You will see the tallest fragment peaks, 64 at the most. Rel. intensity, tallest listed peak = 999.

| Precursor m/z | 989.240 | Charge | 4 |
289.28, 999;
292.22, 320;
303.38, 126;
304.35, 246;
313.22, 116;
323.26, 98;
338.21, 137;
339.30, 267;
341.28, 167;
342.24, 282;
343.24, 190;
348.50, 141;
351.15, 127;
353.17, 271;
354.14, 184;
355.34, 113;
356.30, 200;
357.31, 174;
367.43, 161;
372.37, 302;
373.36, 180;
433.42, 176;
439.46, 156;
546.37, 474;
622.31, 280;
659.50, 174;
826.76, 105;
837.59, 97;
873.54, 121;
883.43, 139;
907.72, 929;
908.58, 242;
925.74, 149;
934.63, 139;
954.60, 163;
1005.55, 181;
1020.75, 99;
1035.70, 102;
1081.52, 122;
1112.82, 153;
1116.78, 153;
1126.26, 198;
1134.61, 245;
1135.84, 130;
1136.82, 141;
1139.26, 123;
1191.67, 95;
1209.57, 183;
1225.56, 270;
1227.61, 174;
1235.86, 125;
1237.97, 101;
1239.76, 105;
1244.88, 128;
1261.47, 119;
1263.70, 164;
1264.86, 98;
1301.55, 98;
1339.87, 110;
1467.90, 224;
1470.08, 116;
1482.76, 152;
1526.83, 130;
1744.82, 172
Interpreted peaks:
289.28  y2
339.30  y5(2+)
433.42  b1
546.37  b2
659.50  y5-H2O
837.59  b4
907.72  y7
908.58  y7+i
1020.75  y8
1112.82  b17(2+) or b6
1116.78  y9-H2O
1134.61  y9
1225.56  b7
1467.90  b9 or b23(2+)
Proposed sequence: [iTRAQ8plex]-QIYQQM[Oxidation]LLEGGVNQEDGPDQQQNLTEQFLNR 90%
Theoretical neutral mass: 3952.9168 Da
Explained intensity: 36%
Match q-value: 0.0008
Source protein: WD repeat domain 47 (Wdr47, G3V9M3)
Neutral mass: 3952.931 Da
Order not fixed by the main ion series: Y3-Q4, Q5-L7, L8-Q22, T25-E26, Q27-L29, N30-R31

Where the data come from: Sample species: Rattus rattus. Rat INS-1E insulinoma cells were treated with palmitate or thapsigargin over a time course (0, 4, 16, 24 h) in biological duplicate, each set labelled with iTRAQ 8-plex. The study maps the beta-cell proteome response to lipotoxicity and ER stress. Sample details: material: INS-1E insulinoma cells; strain: INS-1E. The proteins had been digested by trypsin. Instrument used: LTQ Orbitrap Velos. Fragmentation used: CID. Fragment tolerance: 0.5 m/z.